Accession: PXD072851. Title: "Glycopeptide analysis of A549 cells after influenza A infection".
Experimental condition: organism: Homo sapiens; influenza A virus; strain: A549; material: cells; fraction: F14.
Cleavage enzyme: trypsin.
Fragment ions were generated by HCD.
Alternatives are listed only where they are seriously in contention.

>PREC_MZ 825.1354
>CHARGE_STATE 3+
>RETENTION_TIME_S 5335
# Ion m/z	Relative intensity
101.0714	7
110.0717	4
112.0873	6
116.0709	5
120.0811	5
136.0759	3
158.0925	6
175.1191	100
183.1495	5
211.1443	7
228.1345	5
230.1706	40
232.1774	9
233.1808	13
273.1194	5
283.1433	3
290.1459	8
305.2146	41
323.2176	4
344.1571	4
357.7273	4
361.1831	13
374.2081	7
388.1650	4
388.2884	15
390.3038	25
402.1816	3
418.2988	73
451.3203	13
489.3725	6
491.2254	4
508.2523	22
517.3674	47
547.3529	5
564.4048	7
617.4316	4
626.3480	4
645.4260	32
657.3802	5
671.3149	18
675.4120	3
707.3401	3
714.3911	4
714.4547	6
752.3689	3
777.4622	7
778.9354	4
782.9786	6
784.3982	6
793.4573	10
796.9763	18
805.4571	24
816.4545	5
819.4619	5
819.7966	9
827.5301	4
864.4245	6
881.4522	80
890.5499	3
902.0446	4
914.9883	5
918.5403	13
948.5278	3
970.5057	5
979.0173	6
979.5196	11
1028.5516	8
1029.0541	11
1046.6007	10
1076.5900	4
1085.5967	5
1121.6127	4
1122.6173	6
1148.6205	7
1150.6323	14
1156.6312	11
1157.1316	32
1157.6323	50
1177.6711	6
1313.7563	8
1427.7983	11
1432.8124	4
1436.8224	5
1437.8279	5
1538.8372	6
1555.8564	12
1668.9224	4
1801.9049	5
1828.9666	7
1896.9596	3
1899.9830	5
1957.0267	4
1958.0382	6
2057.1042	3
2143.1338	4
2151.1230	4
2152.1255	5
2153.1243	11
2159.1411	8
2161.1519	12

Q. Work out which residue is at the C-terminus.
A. Residue: arginine (R).

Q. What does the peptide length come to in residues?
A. Length: 15 residues.

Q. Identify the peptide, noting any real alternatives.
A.
#1 (+304.21)-LVQC(+57.02)IQNK(+304.21)PLYFADR [99%]

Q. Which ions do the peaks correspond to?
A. y1 at 175.1191, y2 at 290.1459, y3 at 361.1831, y4 at 508.2523, y5 at 671.3149, y6 at 784.3982, y7 at 881.4522, y8 at 1313.7563, y8 2+ at 657.3802, y9 at 1427.7983, y10 at 1555.8564, y12 at 1828.9666, y12 2+ at 914.9883, y13 at 1957.0267, y13 2+ at 979.0173, y14 2+ at 1028.5516, b1 at 418.2988, b2 at 517.3674, b3 at 645.4260, b4 at 805.4571, b5 at 918.5403, b6 at 1046.6007, b8 2+ at 796.9763, b10 2+ at 902.0446, y1-NH3 at 158.0925, y2-NH3 at 273.1194, y3-NH3 at 344.1571, y4-NH3 at 491.2254, y7-NH3 at 864.4245, y10-NH3 at 1538.8372, y13-NH3 2+ at 970.5057, a1 at 390.3038, a2 at 489.3725, a3 at 617.4316, a4 at 777.4622, a5 at 890.5499, parent-NH3 3+ at 819.4619, int(PL-CO) at 183.1495, int(PL) at 211.1443, int(VQ) at 228.1345, int(PLY) at 374.2081, int(VQC(+57.02)) at 388.1650, int(QC(+57.02)I) at 402.1816, int(NK(+304.21)) at 547.3529, int(QNK(+304.21)) at 675.4120, int(PLYFAD) at 707.3401, immonium Q at 101.0714, immonium R-NH3 at 112.0873, immonium F at 120.0811, immonium Y at 136.0759, whole tag at 305.2146, parent-NH3 3+ isotope at 819.7966, y13 2+ isotope at 979.5196, y14 2+ isotope at 1029.0541, y13 isotope at 1958.0382

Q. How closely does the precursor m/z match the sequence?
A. Error +1.4 ppm vs. calculated m/z 825.1342.

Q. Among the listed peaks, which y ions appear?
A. y1, y2, y3, y4, y5, y6, y7, y8, y9, y10, y12, y13 and y14.

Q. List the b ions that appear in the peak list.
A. b1, b2, b3, b4, b5, b6, b8 and b10.